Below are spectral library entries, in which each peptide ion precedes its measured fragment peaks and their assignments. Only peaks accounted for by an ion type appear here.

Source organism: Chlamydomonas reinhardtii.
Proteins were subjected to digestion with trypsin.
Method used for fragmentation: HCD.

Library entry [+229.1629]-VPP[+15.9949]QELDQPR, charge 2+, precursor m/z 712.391
112.087 : 3 Imm-R-NH3
158.092 : 2 y1-NH3
175.118 : 17 y1
230.169 : 100 whole tag
242.112 : 2 internal P[+15.9949]Q
255.144 : 12 y2-NH3
272.170 : 21 y2
301.242 : 41 a1
329.237 : 41 b1
339.164 : 2 internal PP[+15.9949]Q
382.218 : 3 y3-H2O
383.202 : 7 y3-NH3
400.229 : 21 y3
426.290 : 2 b2
499.747 : 2 y8++
539.267 : 3 y9-H2O++
539.335 : 2 b3
548.273 : 9 y9++
628.338 : 2 y5
696.316 : 2 internal PP[+15.9949]QELD
703.380 : 2 prec-H2O++
757.380 : 2 y6
980.476 : 8 y8-H2O
998.482 : 5 y8
1024.539 : 2 b7
1077.527 : 25 y9-H2O
1095.539 : 27 y9
Posterior probability: 0.90

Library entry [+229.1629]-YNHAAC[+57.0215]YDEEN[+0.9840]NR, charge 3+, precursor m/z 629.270
110.071 : 100 Imm-H
133.042 : 4 Imm-C(cam)
136.075 : 13 Imm-Y
158.092 : 5 y1-NH3
175.118 : 26 y1
230.169 : 25 whole tag
232.074 : 3 internal AC[+57.0215]
272.134 : 18 y2-NH3
279.096 : 3 internal YD
289.161 : 47 y2
314.156 : 5 b3-NH3++
322.670 : 77 b3++
349.675 : 3 b4-NH3++
358.187 : 21 b4++
393.232 : 12 b1
393.707 : 13 b5++
404.186 : 4 y3
479.279 : 12 a2
507.275 : 90 b2
533.229 : 5 y4
616.339 : 6 a3
644.334 : 18 b3
662.272 : 16 y5
715.369 : 10 b4
777.297 : 12 y6
940.360 : 13 y7
1100.390 : 7 y8
1171.430 : 15 y9
Posterior probability: 0.99

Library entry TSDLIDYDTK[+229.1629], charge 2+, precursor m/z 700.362
136.075 : 7 Imm-Y
161.091 : 5 a2
171.075 : 14 b2-H2O
189.086 : 14 b2
201.123 : 19 internal DL-CO
217.082 : 2 internal DT
229.117 : 15 internal DL
230.169 : 57 whole tag
251.102 : 3 internal DY-CO
279.096 : 2 internal DY
286.102 : 51 b3-H2O
304.112 : 100 b3
316.149 : 8 internal SDL
342.201 : 2 internal DLI
376.274 : 40 y1
389.201 : 18 a4
399.186 : 6 b4-H2O
417.196 : 17 b4
477.321 : 80 y2
540.287 : 2 y7-NH3++
574.337 : 2 y3-H2O
592.348 : 35 y3
737.401 : 5 y4-H2O
755.410 : 36 y4
852.429 : 6 y5-H2O
870.436 : 63 y5
983.518 : 18 y6
1096.601 : 2 y7
Posterior probability: 0.99

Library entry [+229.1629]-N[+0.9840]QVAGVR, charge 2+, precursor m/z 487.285
112.087 : 13 Imm-R-NH3
157.097 : 7 internal GV
157.108 : 2 y1-H2O
158.092 : 24 y1-NH3
175.118 : 78 y1
200.139 : 4 internal QV-CO
228.133 : 7 internal QV
230.169 : 34 whole tag
257.160 : 7 y2-NH3
299.169 : 1 internal QVA
314.181 : 9 y3-NH3
331.207 : 5 y3
345.196 : 86 b1
385.218 : 11 y4-NH3
402.245 : 9 y4
445.259 : 5 a2
473.254 : 38 b2
478.276 : 6 prec-H2O++
478.768 : 1 prec-NH3++
501.312 : 8 y5
544.327 : 13 a3
572.322 : 36 b3
612.344 : 14 y6-NH3
615.361 : 6 a4
629.371 : 100 y6
643.359 : 25 b4
672.384 : 4 a5
700.380 : 68 b5
771.454 : 11 a6
799.444 : 5 b6
Posterior probability: 0.99

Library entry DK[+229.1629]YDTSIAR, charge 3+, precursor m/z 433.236
112.087 : 4 Imm-R-NH3
136.075 : 100 Imm-Y
157.108 : 1 y1-H2O
158.092 : 7 y1-NH3
171.076 : 2 internal TS-H2O
173.128 : 6 internal SI-CO
175.118 : 23 y1
183.112 : 2 internal SI-H2O
189.087 : 4 internal TS
199.071 : 2 internal DT-H2O
201.123 : 10 internal SI
217.081 : 2 internal DT
229.129 : 11 y2-NH3
230.169 : 66 whole tag
246.155 : 10 y2
251.102 : 2 internal YD-CO
279.097 : 6 internal YD
359.238 : 11 y3
445.295 : 11 a2
446.271 : 22 y4
456.264 : 3 b2-NH3
473.291 : 65 b2
493.332 : 1 internal K[+229.1629]Y-CO
521.327 : 1 internal K[+229.1629]Y
529.310 : 2 y5-H2O
547.318 : 30 y5
608.359 : 5 a3
636.357 : 5 b3
644.333 : 9 y6-H2O
662.343 : 14 y6
751.378 : 3 b4
825.405 : 2 y7
Posterior probability: 0.99

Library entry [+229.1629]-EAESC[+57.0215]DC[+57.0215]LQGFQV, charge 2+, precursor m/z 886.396
118.086 : 5 y1
120.080 : 67 Imm-F
133.042 : 22 Imm-C(cam)
158.092 : 3 internal QG-CO
177.101 : 31 internal GF-CO
186.086 : 13 internal QG
205.096 : 15 internal GF
228.133 : 67 y2-H2O
229.117 : 45 y2-NH3
230.169 : 19 whole tag
242.149 : 7 internal LQ
246.126 : 5 internal C[+57.0215]L-CO
246.144 : 18 y2
248.068 : 3 internal SC[+57.0215]
274.120 : 3 internal C[+57.0215]L
276.063 : 10 internal C[+57.0215]D
276.133 : 17 internal FQ
299.170 : 4 internal LQG
331.216 : 7 a1
333.154 : 16 internal QGF
345.084 : 6 internal SC[+57.0215]D-H2O
359.211 : 23 b1
363.095 : 5 internal SC[+57.0215]D
376.185 : 3 y3-NH3
402.178 : 3 internal C[+57.0215]LQ
402.252 : 5 a2
430.248 : 20 b2
436.092 : 4 internal C[+57.0215]DC[+57.0215]
531.295 : 9 a3
559.289 : 63 b3
618.327 : 4 a4
628.310 : 8 b4-H2O
646.321 : 35 b4
778.355 : 11 a5
788.341 : 5 b5-H2O
806.351 : 25 b5
903.367 : 8 b6-H2O
921.377 : 100 b6
1053.412 : 42 a7
1063.399 : 5 b7-H2O
1081.407 : 86 b7
1166.496 : 20 a8
1194.490 : 31 b8
1294.552 : 6 a9
1322.548 : 19 b9
1379.569 : 13 b10
Posterior probability: 0.99